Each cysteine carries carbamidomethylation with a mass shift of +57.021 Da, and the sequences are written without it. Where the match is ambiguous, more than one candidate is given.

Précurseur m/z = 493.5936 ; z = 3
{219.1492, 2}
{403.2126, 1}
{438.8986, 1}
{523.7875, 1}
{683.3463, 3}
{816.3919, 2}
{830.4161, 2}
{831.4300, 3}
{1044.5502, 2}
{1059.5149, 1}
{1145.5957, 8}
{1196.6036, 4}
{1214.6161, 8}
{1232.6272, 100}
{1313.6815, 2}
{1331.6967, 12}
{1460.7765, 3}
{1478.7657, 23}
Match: FVSTK[hydroxyisobutyryl]FEHLER (90%)
Mods: hydroxyisobutyrylation on K5
Mass error: +1.6 ppm
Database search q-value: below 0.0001
From protein: Trafficking protein particle complex subunit 11 (Trappc11, B2RXC1)
Protein's organism: Mus musculus
Precursor neutral mass: 1477.759 Da
Fragment annotation: 219.15 a2, 683.35 y5, 830.42 y6, 1044.55 y7, 1145.60 y8, 1214.62 y9-18, 1232.63 y9, 1313.68 y10-18, 1331.70 y10, 1478.77 parent

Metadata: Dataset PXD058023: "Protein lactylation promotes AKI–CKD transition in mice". Species: Mus musculus. The sample: material: kidney. Proteolysis: trypsin. What were the spectra measured on? timsTOF Pro. Fragment m/z values are singly charged equivalents where a charge could be assigned, and as recorded otherwise.